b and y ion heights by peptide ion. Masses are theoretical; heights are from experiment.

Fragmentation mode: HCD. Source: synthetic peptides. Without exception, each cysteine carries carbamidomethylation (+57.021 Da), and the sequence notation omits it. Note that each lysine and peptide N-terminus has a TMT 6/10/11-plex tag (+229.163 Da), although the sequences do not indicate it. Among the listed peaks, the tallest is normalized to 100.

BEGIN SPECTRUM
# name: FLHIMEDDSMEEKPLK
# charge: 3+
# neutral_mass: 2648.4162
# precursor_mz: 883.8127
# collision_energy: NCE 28
Peak m/z | Abundance (%) | label
1230.603 | 40.0 | b8
1137.581 | 40.0 | b15++
1137.100 | 20.0 | y15++
1080.558 | 60.0 | y14++
1032.513 | 60.0 | b13++
1012.028 | 40.0 | y13++
955.486 | 60.0 | y12++
767.931 | 40.0 | y9++
740.466 | 20.0 | b4
710.418 | 100.0 | y8++
627.382 | 40.0 | b3
586.413 | 60.0 | y3
536.860 | 20.0 | y5++
490.323 | 40.0 | b2
472.339 | 40.0 | y4++
377.239 | 20.0 | b1
376.276 | 20.0 | y1
END SPECTRUM

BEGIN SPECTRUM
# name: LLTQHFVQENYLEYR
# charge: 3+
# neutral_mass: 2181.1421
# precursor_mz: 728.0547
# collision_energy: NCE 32
Peak m/z | Abundance (%) | label
1497.712 | 2.0 | y11
1360.653 | 20.0 | y10
1213.585 | 48.0 | y9
1114.516 | 46.0 | y8
1068.640 | 3.0 | b7
1004.523 | 1.0 | b14++
986.458 | 24.0 | y7
969.572 | 3.0 | b6
922.991 | 2.0 | b13++
857.415 | 18.0 | y6
822.503 | 19.0 | b5
801.927 | 7.0 | b11++
749.360 | 7.0 | y11++
743.372 | 7.0 | y5
720.396 | 11.0 | b10++
685.445 | 86.0 | b4
663.374 | 10.0 | b9++
598.853 | 13.0 | b8++
580.309 | 7.0 | y4
557.386 | 12.0 | b3
534.824 | 18.0 | b7++
485.290 | 51.0 | b6++
467.225 | 5.0 | y3
456.338 | 7.0 | b2
411.755 | 100.0 | b5++
343.254 | 6.0 | b1
338.182 | 24.0 | y2
175.119 | 9.0 | y1
END SPECTRUM

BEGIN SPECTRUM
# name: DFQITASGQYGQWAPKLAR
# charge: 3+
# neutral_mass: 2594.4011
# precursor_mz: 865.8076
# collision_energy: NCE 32
Peak m/z | Abundance (%) | label
1255.747 | 33.3 | y9
1177.605 | 33.3 | b9
1070.667 | 33.3 | y7
932.007 | 66.7 | y15++
905.493 | 66.7 | b6
884.588 | 66.7 | y6
881.484 | 33.3 | y14++
845.965 | 33.3 | y13++
834.456 | 66.7 | b5
813.551 | 100.0 | y5
802.449 | 33.3 | y12++
733.408 | 100.0 | b4
709.909 | 33.3 | y10++
628.377 | 33.3 | y9++
620.324 | 100.0 | b3
535.837 | 33.3 | y7++
492.266 | 33.3 | b2
407.279 | 66.7 | y5++
345.197 | 100.0 | b1
175.119 | 66.7 | y1
END SPECTRUM

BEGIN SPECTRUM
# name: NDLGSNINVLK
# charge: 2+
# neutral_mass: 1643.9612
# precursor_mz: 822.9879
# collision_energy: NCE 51
Peak m/z | Abundance (%) | label
1057.548 | 2.0 | b8
830.421 | 18.0 | b6
716.378 | 12.0 | b5
629.346 | 19.0 | b4
588.428 | 1.0 | y3
572.324 | 14.0 | b3
489.360 | 6.0 | y2
459.240 | 100.0 | b2
376.276 | 17.0 | y1
344.213 | 31.0 | b1
END SPECTRUM

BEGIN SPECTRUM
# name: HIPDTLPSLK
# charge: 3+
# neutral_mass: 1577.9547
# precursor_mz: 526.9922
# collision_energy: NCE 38
Peak m/z | Abundance (%) | label
906.525 | 5.0 | b6
793.441 | 16.0 | b5
692.393 | 17.0 | b4
673.445 | 84.0 | y4
576.392 | 50.0 | y3
489.360 | 32.0 | y2
480.313 | 100.0 | b2
453.766 | 1.0 | b6++
397.224 | 19.0 | b5++
376.276 | 39.0 | y1
367.229 | 51.0 | b1
346.700 | 28.0 | b4++
337.226 | 42.0 | y4++
289.187 | 2.0 | b3++
240.660 | 2.0 | b2++
END SPECTRUM

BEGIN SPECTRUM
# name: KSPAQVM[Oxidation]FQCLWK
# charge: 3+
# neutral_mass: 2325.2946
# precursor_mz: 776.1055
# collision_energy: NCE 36
Peak m/z | Abundance (%) | label
1257.632 | 2.0 | y7
1216.712 | 4.0 | b7
1110.597 | 20.0 | y6
1069.677 | 13.0 | b6
970.609 | 25.0 | b5
963.528 | 20.0 | y5
842.550 | 9.0 | b4
835.470 | 46.0 | y4
826.928 | 5.0 | y11++
826.439 | 5.0 | b10++
746.423 | 13.0 | b9++
682.394 | 9.0 | b8++
675.439 | 33.0 | y3
674.460 | 11.0 | b2
608.860 | 37.0 | b7++
587.428 | 12.0 | b1
562.355 | 70.0 | y2
535.342 | 70.0 | b6++
485.808 | 100.0 | b5++
421.779 | 22.0 | b4++
386.260 | 2.0 | b3++
376.276 | 62.0 | y1
337.734 | 9.0 | b2++
294.218 | 4.0 | b1++
END SPECTRUM

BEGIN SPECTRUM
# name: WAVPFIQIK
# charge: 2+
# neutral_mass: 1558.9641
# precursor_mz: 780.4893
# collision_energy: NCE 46
Peak m/z | Abundance (%) | label
974.624 | 9.0 | y6
877.571 | 3.0 | y5
830.476 | 5.0 | b5
730.502 | 6.0 | y4
683.408 | 1.0 | b4
617.418 | 13.0 | y3
586.355 | 34.0 | b3
489.360 | 18.0 | y2
487.287 | 100.0 | b2
416.250 | 86.0 | b1
376.276 | 32.0 | y1
END SPECTRUM

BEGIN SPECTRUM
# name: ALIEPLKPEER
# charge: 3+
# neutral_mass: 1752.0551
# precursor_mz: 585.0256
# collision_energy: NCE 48
Peak m/z | Abundance (%) | label
1339.778 | 2.0 | y9
1226.694 | 3.0 | y8
1097.652 | 13.0 | y7
1000.599 | 1.0 | y6
887.515 | 3.0 | y5
866.555 | 3.0 | b6
753.471 | 5.0 | b5
725.458 | 2.0 | b9++
656.418 | 38.0 | b4
612.410 | 4.0 | b7++
549.329 | 13.0 | y7++
530.257 | 34.0 | y4
527.375 | 42.0 | b3
500.803 | 2.0 | y6++
444.261 | 1.0 | y5++
433.204 | 1.0 | y3
414.291 | 100.0 | b2
304.162 | 56.0 | y2
301.207 | 84.0 | b1
175.119 | 60.0 | y1
END SPECTRUM

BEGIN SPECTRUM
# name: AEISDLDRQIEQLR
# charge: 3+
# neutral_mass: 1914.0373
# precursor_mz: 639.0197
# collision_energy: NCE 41
Peak m/z | Abundance (%) | label
1129.605 | 2.0 | b8
973.504 | 21.0 | b7
942.548 | 2.0 | y7
870.970 | 9.0 | b13++
858.477 | 10.0 | b6
814.428 | 17.0 | b12++
807.926 | 5.0 | y13++
786.447 | 33.0 | y6
750.399 | 32.0 | b11++
745.393 | 100.0 | b5
743.405 | 11.0 | y12++
686.863 | 5.0 | y11++
685.878 | 11.0 | b10++
658.388 | 28.0 | y5
643.347 | 4.0 | y10++
630.366 | 17.0 | b4
629.335 | 24.0 | b9++
585.833 | 73.0 | y9++
565.306 | 20.0 | b8++
545.304 | 29.0 | y4
543.334 | 31.0 | b3
529.291 | 5.0 | y8++
471.778 | 61.0 | y7++
430.250 | 71.0 | b2
416.262 | 30.0 | y3
301.207 | 21.0 | b1
288.203 | 11.0 | y2
175.119 | 82.0 | y1
END SPECTRUM

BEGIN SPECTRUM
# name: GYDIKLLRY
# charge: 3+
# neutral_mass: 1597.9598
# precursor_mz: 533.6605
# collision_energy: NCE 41
Peak m/z | Abundance (%) | label
678.366 | 12.0 | b4
631.400 | 19.0 | b7++
575.363 | 37.0 | y7++
574.858 | 44.0 | b6++
565.282 | 100.0 | b3
564.350 | 6.0 | y4
518.316 | 98.0 | b5++
517.850 | 41.0 | y6++
451.266 | 6.0 | y3
450.255 | 11.0 | b2
338.182 | 8.0 | y2
287.192 | 8.0 | b1
182.081 | 5.0 | y1
END SPECTRUM

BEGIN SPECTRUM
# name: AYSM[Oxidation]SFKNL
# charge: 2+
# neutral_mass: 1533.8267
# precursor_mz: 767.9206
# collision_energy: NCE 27
Peak m/z | Abundance (%) | label
702.373 | 100.0 | b8++
645.352 | 100.0 | b7++
464.271 | 66.7 | b2
301.207 | 100.0 | b1
END SPECTRUM

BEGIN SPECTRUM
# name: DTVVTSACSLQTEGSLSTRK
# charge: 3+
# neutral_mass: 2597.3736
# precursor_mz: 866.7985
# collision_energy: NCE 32
Peak m/z | Abundance (%) | label
1207.684 | 33.3 | y9
1127.599 | 66.7 | y19++
1027.541 | 66.7 | y17++
978.007 | 100.0 | y16++
977.594 | 33.3 | y7
927.483 | 33.3 | y15++
903.498 | 33.3 | b7
883.967 | 33.3 | y14++
848.448 | 33.3 | y13++
745.429 | 66.7 | b5
668.375 | 33.3 | y10++
644.382 | 100.0 | b4
545.313 | 100.0 | b3
489.301 | 100.0 | y7++
446.245 | 66.7 | b2
376.276 | 66.7 | y1
345.197 | 66.7 | b1
END SPECTRUM